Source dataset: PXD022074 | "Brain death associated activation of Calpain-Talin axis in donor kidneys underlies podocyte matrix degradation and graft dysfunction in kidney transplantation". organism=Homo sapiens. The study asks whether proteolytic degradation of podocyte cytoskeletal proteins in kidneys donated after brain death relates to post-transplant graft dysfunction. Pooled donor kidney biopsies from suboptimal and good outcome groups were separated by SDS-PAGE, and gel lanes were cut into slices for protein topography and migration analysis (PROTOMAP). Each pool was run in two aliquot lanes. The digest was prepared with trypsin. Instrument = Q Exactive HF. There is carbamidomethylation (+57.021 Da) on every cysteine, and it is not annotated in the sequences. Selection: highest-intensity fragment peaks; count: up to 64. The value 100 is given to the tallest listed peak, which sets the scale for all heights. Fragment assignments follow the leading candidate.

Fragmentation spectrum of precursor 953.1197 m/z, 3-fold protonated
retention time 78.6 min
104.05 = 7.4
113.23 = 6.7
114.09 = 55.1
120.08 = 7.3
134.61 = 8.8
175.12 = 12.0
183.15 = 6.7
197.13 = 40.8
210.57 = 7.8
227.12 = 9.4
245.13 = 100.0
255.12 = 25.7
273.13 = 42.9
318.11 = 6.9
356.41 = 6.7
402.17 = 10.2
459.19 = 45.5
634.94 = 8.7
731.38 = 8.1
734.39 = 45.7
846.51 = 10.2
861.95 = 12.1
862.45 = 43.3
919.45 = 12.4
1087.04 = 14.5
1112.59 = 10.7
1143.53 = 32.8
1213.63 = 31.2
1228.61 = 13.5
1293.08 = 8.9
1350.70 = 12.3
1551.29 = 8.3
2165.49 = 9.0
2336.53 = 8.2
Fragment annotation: 175.12 (y1), 734.39 (y5), 862.45 (y6), 1112.59 (y8), 1213.63 (y9), 1350.70 (y10), 861.95 (y13^2), 919.45 (y14^2), 1143.53 (y18^2), 1228.61 (y20^2), 273.13 (b2), 402.17 (b3), 459.19 (b4), 731.38 (y11-17^2), 255.12 (b2-18), 114.09 (a1), 245.13 (a2), 318.11 (internal-MEG), 104.05 (imm. M), 120.08 (imm. F)
Match: [Acetyl]-VMEGLDAFDDLMQHTHIQPWYLR, 0.90
PTMs: acetylation on the N-terminus
Precursor mass error: +0.3 ppm
Bond coverage: 12 of 22
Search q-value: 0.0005